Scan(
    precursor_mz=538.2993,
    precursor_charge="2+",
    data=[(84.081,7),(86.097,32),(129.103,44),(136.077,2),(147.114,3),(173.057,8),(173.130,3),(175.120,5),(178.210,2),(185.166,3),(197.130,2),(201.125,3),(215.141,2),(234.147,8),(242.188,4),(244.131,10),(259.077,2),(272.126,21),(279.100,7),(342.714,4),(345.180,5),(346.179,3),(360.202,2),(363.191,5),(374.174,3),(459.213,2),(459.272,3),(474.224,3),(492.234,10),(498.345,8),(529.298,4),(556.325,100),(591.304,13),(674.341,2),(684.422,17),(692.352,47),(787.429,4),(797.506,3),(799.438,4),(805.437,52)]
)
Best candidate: no confident match

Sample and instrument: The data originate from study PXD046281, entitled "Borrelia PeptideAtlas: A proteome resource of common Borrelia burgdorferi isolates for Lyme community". Species: Borreliella burgdorferi. The sample: run type: fraction series; strain: B31-5A4; extract: total proteome, high pH reversed-phase fractionation; fraction: fraction 6.